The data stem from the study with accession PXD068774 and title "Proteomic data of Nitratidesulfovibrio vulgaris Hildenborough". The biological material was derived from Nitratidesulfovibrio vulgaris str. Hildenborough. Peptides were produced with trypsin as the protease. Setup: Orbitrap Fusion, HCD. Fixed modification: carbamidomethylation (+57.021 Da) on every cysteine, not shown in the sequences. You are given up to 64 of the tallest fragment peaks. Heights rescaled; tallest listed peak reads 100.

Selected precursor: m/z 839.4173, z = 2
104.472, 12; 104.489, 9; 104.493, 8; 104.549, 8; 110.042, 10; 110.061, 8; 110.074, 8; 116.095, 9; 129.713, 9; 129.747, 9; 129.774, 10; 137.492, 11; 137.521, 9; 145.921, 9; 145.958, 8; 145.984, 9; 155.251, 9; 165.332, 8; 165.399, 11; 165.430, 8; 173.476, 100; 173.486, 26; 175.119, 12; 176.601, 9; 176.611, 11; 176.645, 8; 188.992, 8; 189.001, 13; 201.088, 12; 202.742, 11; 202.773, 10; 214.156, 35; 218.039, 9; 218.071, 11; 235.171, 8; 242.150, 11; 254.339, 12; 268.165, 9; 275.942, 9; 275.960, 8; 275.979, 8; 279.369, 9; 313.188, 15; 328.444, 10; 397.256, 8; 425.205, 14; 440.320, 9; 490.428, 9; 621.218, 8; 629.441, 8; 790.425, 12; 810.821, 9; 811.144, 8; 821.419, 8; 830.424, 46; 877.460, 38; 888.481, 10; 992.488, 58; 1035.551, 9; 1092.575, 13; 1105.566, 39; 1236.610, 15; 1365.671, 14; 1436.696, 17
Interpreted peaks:
  175.119 y1
  790.425 y8
  877.460 y9
  992.488 y10
  1105.566 y11
  1236.610 y12
  1436.696 y14
  242.150 b2
  313.188 b3
  425.205 b4-17
  214.156 a2
  830.424 p-18^2+
Best match: QLAEMLDSGAAMATLR (confidence 0.99)
Modified residues: none | Calculated mass: 1676.8226 Da | Share of listed intensity explained: 34% | Bonds covered: 8 of 15 | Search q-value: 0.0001 | From protein: DNA-directed RNA polymerase subunit beta (rpoB, Q727C7) | Species: Nitratidesulfovibrio vulgaris | Measured neutral mass: 1676.820 Da